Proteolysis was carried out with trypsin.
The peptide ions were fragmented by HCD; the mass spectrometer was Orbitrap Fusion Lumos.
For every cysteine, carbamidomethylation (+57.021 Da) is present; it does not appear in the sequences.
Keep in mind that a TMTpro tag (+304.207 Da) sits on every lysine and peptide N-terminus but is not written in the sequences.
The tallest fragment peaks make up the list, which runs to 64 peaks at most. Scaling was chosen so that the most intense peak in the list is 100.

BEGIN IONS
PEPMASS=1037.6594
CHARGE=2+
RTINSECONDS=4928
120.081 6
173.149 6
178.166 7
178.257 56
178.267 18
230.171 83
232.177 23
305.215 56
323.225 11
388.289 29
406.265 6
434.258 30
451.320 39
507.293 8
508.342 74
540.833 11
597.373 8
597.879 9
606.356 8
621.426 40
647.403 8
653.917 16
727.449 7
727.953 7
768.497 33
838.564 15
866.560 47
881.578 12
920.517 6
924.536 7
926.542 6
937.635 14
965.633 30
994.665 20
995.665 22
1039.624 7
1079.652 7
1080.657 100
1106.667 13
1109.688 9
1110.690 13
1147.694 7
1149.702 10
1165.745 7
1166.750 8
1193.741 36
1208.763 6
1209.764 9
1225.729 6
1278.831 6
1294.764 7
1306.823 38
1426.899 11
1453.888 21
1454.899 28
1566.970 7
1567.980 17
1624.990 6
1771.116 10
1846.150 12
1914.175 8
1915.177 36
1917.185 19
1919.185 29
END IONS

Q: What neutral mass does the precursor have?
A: That works out to 2073.304 Da: (m/z − 1.00728) × 2.

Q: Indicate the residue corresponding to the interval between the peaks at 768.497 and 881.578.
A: Measured gap 113.081 versus residue mass 113.084: a match to leucine or isoleucine (L/I).

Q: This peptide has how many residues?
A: Residues: 10.

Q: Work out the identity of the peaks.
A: 451.320 = y1 +K, 508.342 = y2 +G, 621.426 = y3 +L, 768.497 = y4 +F, 881.578 = y5 +L, 994.665 = y6 +L, 1109.688 = y7 +D, 1208.763 = y8 +V, 434.258 = b1 +E, 866.560 = b2 +K, 965.633 = b3 +V, 1080.657 = b4 +D, 1193.741 = b5 +L, 597.373 = b5++, 1306.823 = b6 +L, 653.917 = b6++, 1453.888 = b7 +F, 727.449 = b7++, 1566.970 = b8 +L, 406.265 = a1, 838.564 = a2, 937.635 = a3, 1165.745 = a5, 1278.831 = a6, 647.403 = internal-KVD, 120.081 = immonium F, 305.215 = cleaved tag, 597.879 = b5++ isotope, 727.953 = b7++ isotope, 995.665 = y6 isotope, 1166.750 = a5 isotope, 1209.764 = y8 isotope, 1454.899 = b7 isotope

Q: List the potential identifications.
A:
#1 EKVDLLFLGK - confident

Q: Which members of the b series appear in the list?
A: b1, b2, b3, b4, b5, b6, b7 and b8.

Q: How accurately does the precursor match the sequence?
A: m/z calculated: 1037.6583. Resulting error: +1.1 ppm.